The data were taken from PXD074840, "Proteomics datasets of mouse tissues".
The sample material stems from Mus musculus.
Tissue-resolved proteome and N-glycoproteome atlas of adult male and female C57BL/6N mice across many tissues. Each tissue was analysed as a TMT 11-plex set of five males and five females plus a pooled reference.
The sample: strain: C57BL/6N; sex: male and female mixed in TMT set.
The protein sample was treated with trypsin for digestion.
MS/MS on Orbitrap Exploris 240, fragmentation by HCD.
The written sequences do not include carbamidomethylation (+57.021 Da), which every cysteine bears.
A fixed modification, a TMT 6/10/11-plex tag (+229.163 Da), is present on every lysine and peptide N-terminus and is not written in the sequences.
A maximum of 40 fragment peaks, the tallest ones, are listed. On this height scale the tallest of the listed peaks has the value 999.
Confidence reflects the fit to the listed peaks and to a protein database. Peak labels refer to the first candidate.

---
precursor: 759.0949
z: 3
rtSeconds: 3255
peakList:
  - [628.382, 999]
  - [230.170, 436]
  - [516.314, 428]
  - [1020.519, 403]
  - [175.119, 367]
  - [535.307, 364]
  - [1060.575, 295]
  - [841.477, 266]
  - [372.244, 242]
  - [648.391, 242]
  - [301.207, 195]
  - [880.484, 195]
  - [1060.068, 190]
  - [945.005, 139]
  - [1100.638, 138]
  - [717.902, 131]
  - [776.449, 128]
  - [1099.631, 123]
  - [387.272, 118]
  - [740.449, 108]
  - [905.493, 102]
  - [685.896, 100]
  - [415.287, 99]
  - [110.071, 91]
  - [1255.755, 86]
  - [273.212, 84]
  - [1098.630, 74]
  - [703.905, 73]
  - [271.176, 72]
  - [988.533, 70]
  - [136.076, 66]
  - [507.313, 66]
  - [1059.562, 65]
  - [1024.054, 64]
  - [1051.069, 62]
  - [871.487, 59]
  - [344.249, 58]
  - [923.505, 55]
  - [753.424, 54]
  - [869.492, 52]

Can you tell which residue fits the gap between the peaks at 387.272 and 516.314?
Peak-to-peak difference 129.042; matches glutamate (E), residue mass 129.043.

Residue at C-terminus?
Arginine, written R.

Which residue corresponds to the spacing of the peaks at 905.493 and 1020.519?
They sit 115.026 apart, and that matches asparagine (N) with deamidation (residue mass 115.027).

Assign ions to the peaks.
175.119 = y1, 387.272 = y3, 516.314 = y4, 841.477 = y7, 1255.755 = y9, 628.382 = y9++, 685.896 = y10++, 301.207 = b1, 372.244 = b2, 535.307 = b3, 648.391 = b4, 776.449 = b5, 905.493 = b6, 1020.519 = b7, 717.902 = b9++, 880.484 = b12++, 945.005 = b13++, 271.176 = y2-NH3, 871.487 = b12-H2O++, 273.212 = a1, 344.249 = a2, 507.313 = a3, 753.424 = p-NH3+++, 415.287 = internal GK, 136.076 = immonium Y, 230.170 = intact tag

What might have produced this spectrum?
{"AAYLQEN(deam)GKPLDEVLR": "99%"}

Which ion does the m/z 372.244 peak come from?
At m/z 372.244: b2, corresponding to the first 2 residues (AA), charge 1+.

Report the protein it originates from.
Annexin A1 (Anxa1, P10107), residues 82 to 97.

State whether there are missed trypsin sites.
Zero missed sites.